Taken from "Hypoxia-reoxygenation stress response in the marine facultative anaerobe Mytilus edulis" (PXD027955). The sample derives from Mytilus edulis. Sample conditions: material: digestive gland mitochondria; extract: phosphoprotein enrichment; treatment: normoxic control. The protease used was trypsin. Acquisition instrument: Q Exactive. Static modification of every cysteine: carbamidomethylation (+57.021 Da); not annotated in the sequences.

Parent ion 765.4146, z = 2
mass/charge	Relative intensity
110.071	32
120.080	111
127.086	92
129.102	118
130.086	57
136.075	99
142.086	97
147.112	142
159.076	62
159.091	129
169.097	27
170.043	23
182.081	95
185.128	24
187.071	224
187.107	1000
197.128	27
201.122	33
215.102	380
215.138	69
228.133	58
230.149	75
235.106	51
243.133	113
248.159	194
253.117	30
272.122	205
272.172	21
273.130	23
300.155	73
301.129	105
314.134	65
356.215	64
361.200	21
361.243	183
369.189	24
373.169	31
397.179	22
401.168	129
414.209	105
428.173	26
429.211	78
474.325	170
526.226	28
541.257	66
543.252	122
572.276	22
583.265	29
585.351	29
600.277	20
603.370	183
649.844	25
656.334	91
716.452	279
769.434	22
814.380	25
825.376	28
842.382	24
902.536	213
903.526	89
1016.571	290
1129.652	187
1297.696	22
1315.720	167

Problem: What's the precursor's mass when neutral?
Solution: With 1.00728 as the proton mass, (m/z − 1.00728) × 2 = 1528.815 Da.

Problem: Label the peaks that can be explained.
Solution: 129.10 = y1-H2O, 130.09 = y1-NH3, 147.11 = y1, 159.08 = int GE-CO, 159.09 = W immonium, 187.07 = int GE, 187.11 = a2, 197.13 = int LT-H2O, 215.10 = b2, 215.14 = int LT, 228.13 = int LN, 230.15 = y2-H2O, 243.13 = int EL, 248.16 = y2, 272.12 = b3, 300.16 = int GEL, 301.13 = int NW, 356.22 = int LEI, 361.24 = y3, 373.17 = a4, 401.17 = b4, 414.21 = int LNW, 429.21 = int WLE, 474.33 = y4, 543.25 = int ELNW, 585.35 = y5-H2O, 603.37 = y5, 649.84 = y11-NH3 2+, 716.45 = y6, 902.54 = y7, 1016.57 = y8, 1129.65 = y9, 1297.70 = y11-H2O, 1315.72 = y11

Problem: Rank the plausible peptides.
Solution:
- DVGELNWLEILTK | 0.99

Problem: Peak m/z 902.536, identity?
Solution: Identity of m/z 902.536: y7 - the last 7 residues (WLEILTK), charge 1+.

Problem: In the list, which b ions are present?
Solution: b2, b3 and b4.

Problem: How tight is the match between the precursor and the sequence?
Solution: With a calculated m/z of 765.4141, the error comes to +0.6 ppm.